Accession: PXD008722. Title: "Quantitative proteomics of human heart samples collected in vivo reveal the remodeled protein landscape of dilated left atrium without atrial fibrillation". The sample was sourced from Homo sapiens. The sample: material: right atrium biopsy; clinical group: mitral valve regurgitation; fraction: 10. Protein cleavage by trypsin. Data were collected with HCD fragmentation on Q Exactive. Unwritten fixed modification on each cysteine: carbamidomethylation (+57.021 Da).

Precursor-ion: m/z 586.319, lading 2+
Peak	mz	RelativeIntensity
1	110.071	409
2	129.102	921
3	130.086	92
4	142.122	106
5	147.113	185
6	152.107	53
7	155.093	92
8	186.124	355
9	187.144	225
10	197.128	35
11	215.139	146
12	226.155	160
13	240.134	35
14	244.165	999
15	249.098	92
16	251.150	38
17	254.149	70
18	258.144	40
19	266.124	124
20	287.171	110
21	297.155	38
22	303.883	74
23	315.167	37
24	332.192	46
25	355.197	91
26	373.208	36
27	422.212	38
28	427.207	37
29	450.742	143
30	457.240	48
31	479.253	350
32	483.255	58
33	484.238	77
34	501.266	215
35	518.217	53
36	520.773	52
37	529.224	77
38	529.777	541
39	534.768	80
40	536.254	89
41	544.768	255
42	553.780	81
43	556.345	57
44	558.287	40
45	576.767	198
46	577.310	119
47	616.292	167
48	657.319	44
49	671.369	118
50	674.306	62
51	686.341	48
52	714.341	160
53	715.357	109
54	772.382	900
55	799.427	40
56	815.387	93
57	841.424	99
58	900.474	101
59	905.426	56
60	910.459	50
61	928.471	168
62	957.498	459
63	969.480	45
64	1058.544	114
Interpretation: LTGKGVDQEPK (confidence 99%)
Elemental formula: C50H86N14O18; Theoretical neutral mass: 1170.6245 Da; Matched intensity: 72%; Bonds covered: 10 of 10; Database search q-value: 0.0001; Protein's organism: Homo sapiens; Neutral mass: 1170.623 Da
Explained peaks:
| m/z | ion |
|---|---|
| 244.165 | y2 |
| 129.102 | y1-18 |
| 772.382 | y7 |
| 529.777 | y10^2 |
| 957.498 | y9 |
| 186.124 | GK internal |
| 479.253 | y9^2 |
| 187.144 | a2 |
| 501.266 | y4 |
| 147.113 | y1 |
| 928.471 | b9 |
| 616.292 | y5 |
| 226.155 | y2-18 |
| 215.139 | b2 |
| 450.742 | y8^2 |
| 577.310 | prec-18^2 |
| 671.369 | b7 |
| 1058.544 | y10 |
| 287.171 | TGK internal |
| 715.357 | y6 |
| 900.474 | y8 |
| 130.086 | y1-17 |
| 355.197 | y3-18 |
| 484.238 | y4-17 |
| 254.149 | b3-18 |
| 483.255 | y4-18 |
| 556.345 | b6 |
| 520.773 | y10-18^2 |
| 910.459 | b9-18 |
| 799.427 | b8 |
| 373.208 | y3 |
| 197.128 | b2-18 |